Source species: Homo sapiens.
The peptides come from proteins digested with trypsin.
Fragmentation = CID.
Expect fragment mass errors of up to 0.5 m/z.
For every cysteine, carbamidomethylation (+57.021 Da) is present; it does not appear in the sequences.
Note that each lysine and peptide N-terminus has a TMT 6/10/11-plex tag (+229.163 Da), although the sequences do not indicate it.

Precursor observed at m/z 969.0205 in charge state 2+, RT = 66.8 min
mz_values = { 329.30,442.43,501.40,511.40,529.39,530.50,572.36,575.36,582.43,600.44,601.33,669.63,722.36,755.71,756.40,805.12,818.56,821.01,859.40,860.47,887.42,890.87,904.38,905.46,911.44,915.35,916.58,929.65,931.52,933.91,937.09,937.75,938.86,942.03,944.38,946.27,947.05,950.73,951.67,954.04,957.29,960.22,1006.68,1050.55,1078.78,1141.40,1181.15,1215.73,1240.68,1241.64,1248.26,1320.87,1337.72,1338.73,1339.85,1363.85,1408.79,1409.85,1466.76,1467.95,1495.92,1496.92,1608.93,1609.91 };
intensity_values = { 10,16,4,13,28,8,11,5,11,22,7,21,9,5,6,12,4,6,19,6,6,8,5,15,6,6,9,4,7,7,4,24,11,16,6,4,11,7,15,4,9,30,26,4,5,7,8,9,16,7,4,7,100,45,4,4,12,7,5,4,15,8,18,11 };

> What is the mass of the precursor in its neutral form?
1936.026 Da = 2 × (m/z − 1.00728).

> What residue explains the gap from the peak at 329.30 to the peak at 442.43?
Gap: 113.13 | Match: leucine or isoleucine (L/I) | Residue mass: 113.08

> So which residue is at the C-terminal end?
Arginine, written R.

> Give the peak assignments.
y(5)	575.36
y(6) +F	722.36
y(7) +H	859.40
y(8) +F	1006.68
y(10) +PH	1240.68
y(11) +P	1337.72
y(12) +A	1408.79
y(13) +S	1495.92
y(14) +L	1608.93
y(14) 2+	805.12
b(1) +V	329.30
b(2) +L	442.43
b(3) +S	529.39
b(4) +A	600.44
b(7) +PPH	931.52
b(8) +F	1078.78
b(9) +H	1215.73
b(3)-H2O	511.40
b(4)-H2O	582.43
y(9) 2+ or a(4)	572.36
y(11) 2+ or a(5)	669.63
prec-H2O 2+	960.22
b(3) isotope	530.50
b(4) isotope	601.33
y(7) isotope	860.47
y(10) isotope	1241.64
y(11) isotope	1338.73
y(12) isotope	1409.85
y(13) isotope	1496.92
y(14) isotope	1609.91

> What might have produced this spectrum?
VLSAPPHFHFGQTNR (99%)

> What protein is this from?
Elongation factor 1-gamma (EEF1G, P26641), residues 31 to 45.

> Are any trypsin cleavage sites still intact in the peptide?
None.

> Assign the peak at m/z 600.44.
The peak at m/z 600.44 is assigned to b(4), which represents the first 4 residues (VLSA), charge 1+.